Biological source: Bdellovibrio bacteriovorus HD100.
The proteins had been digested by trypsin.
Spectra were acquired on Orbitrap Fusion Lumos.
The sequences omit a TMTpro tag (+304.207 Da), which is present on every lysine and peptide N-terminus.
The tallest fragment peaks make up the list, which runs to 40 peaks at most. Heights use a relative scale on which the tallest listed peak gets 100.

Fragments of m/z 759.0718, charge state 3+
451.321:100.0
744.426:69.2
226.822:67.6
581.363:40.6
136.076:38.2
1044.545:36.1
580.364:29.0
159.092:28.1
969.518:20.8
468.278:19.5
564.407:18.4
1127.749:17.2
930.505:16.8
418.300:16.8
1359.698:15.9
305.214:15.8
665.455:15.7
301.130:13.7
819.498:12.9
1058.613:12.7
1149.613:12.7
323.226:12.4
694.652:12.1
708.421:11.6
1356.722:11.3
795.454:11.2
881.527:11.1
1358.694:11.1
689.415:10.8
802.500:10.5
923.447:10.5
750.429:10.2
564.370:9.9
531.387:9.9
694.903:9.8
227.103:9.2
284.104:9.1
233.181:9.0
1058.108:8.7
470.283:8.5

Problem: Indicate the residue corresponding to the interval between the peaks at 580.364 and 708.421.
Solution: For a gap of 128.057, the match is glutamine (Q), with residue mass 128.059.

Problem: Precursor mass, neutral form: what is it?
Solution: The calculation (m/z − 1.00728) × 3 returns 2274.194 Da.

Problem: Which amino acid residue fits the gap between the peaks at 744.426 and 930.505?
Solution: Spacing 186.079 -> tryptophan (W), residue mass 186.079.

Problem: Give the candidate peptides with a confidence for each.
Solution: YIYWNYVSSSQEK
Assignment confidence: highly likely, 90%

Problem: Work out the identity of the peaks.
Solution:
  451.321 y1+
  580.364 y2+
  708.421 y3+
  795.454 y4+
  969.518 y6+
  468.278 b1+
  581.363 b2+
  744.426 b3+
  930.505 b4+
  1044.545 b5+
  301.130 int WN
  136.076 imm Y
  159.092 imm W
  305.214 intact tag

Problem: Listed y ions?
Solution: y1, y2, y3, y4 and y6.

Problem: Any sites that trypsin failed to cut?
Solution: Count: 0.

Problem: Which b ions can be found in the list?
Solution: b1, b2, b3, b4 and b5.

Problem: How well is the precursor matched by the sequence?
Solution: The m/z should be 759.0679 in theory, so the error is +5.2 ppm.